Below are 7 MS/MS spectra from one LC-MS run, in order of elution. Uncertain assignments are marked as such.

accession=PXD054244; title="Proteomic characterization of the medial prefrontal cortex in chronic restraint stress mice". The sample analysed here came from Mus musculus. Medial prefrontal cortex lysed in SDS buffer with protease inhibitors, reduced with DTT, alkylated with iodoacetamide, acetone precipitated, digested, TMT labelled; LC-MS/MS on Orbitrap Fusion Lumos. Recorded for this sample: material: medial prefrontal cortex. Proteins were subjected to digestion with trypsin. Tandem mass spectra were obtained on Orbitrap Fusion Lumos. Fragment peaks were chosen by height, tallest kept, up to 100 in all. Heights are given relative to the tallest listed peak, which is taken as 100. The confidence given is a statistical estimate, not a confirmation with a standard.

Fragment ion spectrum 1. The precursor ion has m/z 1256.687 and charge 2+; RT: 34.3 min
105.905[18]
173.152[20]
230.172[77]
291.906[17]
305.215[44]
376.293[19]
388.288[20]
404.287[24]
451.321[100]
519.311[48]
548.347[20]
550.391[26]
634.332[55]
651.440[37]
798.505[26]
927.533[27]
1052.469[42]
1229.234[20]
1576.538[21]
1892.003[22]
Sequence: [+304.2071]-VDDSSEDK[+304.2071]TEFTVK[+304.2071]
Chance of being right: 99%
Ions assigned: tag ion (305.22), a1 (376.29), b1 (404.29), y1 (451.32), b2 (519.31), y2 (550.39), b3 (634.33), y3 (651.44), y4 (798.51), y5 (927.53), b7 (1052.47)

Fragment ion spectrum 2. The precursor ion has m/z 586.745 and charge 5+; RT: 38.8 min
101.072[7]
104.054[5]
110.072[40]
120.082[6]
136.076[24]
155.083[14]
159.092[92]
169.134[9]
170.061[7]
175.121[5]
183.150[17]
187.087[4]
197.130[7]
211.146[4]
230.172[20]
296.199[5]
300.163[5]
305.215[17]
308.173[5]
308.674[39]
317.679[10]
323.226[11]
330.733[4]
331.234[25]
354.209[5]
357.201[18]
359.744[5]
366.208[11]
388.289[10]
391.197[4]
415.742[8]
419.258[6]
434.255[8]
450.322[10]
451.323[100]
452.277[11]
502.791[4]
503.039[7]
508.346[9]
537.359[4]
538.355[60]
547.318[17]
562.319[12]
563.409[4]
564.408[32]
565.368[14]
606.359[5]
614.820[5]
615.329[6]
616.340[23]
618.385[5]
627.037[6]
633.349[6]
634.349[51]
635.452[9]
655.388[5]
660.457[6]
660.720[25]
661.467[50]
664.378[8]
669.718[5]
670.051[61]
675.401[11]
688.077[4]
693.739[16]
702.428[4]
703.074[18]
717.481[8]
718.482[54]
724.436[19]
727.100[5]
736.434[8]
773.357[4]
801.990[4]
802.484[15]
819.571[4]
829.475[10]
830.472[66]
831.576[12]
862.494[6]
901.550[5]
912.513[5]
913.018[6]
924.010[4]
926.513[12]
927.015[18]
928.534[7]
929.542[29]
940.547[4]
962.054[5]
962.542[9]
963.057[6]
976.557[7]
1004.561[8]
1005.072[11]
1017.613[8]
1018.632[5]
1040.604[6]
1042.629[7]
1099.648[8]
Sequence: [+304.2071]-FIHTK[+304.2071]PNRFEEVVWSK[+304.2071]
Chance of being right: 99%
Ions assigned: imm. H (110.07), imm. F (120.08), imm. W (159.09), tag ion (305.22), y3-NH3(2+) (354.21), y1 (451.32), y2 (538.36), b2 (565.37), b5(2+) (618.39), b10(3+) (627.04), y8(2+) (664.38), b11(3+) (670.05), b3 (702.43), b12(3+) (703.07), y3 (724.44), int PNRFEE (773.36), b8(2+) (801.99), b11(2+) (1004.56)
Further peaks fit a co-eluting peptide: [+304.2071]-NQSPVVLGPIK[+304.2071] (3+, m/z 587.37): b2 (547.32), y2 (564.41), b3 (634.35), y4 (718.48), b5 (830.47), b6 (929.54), b7 (1042.63), b8 (1099.65)

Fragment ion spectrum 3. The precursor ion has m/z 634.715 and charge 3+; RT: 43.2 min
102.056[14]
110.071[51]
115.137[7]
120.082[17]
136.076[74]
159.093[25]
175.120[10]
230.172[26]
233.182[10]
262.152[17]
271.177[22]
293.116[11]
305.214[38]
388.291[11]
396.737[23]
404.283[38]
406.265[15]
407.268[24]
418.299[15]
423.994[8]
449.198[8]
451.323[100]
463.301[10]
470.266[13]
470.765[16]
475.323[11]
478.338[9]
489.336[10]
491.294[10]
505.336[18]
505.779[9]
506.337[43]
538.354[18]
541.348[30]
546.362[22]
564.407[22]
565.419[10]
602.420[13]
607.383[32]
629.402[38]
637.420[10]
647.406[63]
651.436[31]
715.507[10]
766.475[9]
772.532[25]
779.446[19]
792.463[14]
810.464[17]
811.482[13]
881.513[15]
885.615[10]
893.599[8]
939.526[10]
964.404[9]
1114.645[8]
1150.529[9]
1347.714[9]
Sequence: [+304.2071]-VAATYEAGALSLK[+304.2071]
Chance of being right: 99%
Ions assigned: imm. E (102.06), imm. Y (136.08), tag ion (305.21), b1 (404.28), y1 (451.32), b2 (475.32), b3 (546.36), y2 (564.41), b4-H2O (629.40), b4 (647.41), y3 (651.44), b5-H2O (792.46), b5 (810.46), b6 (939.53)

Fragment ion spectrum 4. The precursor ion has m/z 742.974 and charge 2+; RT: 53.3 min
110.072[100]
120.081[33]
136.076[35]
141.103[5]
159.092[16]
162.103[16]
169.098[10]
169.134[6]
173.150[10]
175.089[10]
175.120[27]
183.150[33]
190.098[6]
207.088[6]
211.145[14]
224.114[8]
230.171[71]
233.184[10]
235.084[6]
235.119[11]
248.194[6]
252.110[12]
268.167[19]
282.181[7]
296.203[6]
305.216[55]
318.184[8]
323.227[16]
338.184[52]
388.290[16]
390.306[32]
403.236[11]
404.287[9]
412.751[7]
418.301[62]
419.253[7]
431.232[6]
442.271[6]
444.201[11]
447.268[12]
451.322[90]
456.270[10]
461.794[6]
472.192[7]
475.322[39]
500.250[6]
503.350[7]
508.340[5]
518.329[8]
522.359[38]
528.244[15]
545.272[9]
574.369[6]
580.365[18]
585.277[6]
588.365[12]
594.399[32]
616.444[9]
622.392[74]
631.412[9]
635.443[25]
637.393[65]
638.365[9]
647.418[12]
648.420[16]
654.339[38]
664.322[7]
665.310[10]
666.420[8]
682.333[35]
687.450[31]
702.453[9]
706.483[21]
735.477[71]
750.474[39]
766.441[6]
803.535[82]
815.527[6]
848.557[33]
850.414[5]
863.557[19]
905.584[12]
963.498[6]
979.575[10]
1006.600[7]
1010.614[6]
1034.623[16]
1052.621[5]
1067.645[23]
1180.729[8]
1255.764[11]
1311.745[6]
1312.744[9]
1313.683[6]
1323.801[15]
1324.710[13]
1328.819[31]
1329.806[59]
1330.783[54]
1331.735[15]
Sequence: [+304.2071]-LGFLLGEK[+304.2071]
Chance of being right: 99%
Ions assigned: imm. F (120.08), tag ion (305.22), int GFL (318.18), a1 (390.31), b1 (418.30), y1 (451.32), b2 (475.32), y2 (580.37), a3 (594.40), b3 (622.39), y3 (637.39), b4 (735.48), y4 (750.47), b5 (848.56), y5 (863.56), b6 (905.58), b7 (1034.62), y7 (1067.65)

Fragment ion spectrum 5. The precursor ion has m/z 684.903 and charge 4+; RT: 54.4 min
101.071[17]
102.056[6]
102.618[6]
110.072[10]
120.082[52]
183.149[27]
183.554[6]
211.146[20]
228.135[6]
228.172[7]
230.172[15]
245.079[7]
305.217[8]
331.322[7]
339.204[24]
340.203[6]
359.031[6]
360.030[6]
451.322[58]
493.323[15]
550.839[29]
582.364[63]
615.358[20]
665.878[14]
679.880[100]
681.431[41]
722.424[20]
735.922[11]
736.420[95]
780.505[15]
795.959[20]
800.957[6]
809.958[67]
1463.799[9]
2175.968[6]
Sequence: [+304.2071]-TFK[+304.2071]DEELFPLQVVMK[+304.2071]
Chance of being right: 99%
Ions assigned: imm. Q (101.07), imm. E (102.06), imm. F (120.08), int PL-CO (183.15), int PL (211.15), int QV (228.14), int DE (245.08), tag ion (305.22), int PLQ (339.20), y1 (451.32), b3(2+) (493.32), b4(2+) (550.84), y2 (582.36), b5(2+) (615.36), b6(2+) (679.88), y3 (681.43), b7(2+) (736.42), y4 (780.51), b8-H2O(2+) (800.96), b8(2+) (809.96)

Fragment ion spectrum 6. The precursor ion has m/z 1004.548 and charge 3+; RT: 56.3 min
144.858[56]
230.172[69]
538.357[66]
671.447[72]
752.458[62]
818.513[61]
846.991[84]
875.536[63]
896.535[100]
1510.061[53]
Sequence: [+304.2071]-GPLVFGEPIAASLGTDGTHYWSK[+304.2071]
Chance of being right: 60%
Ions assigned: y2 (538.36), b4 (671.45), b5 (818.51), b6 (875.54)

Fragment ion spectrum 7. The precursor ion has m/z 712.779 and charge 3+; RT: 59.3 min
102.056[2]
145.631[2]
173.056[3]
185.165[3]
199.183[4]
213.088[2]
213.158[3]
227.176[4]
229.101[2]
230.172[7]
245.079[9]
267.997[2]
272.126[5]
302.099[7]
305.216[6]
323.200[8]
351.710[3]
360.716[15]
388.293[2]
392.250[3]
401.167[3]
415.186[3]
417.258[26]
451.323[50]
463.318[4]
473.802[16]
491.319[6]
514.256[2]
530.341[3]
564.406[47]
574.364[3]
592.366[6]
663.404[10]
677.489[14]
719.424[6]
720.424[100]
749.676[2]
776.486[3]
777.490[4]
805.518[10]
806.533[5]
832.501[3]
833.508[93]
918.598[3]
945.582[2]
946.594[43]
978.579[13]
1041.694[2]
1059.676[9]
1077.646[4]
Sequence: [+304.2071]-SVTAGIIIVGDEILK[+304.2071]
Chance of being right: 99%
Ions assigned: imm. E (102.06), int GD (173.06), int II-CO (199.18), int II (227.18), int DE (245.08), int VGD (272.13), int GDE (302.10), tag ion (305.22), b1 (392.25), int VGDE (401.17), int GDEI (415.19), y1 (451.32), a2 (463.32), b2 (491.32), y2 (564.41), b3 (592.37), b4 (663.40), y3 (677.49), b5 (720.42), a6 (805.52), y4 (806.53), b6 (833.51), a7 (918.60), b7 (946.59), y6 (978.58), b8 (1059.68), y7 (1077.65)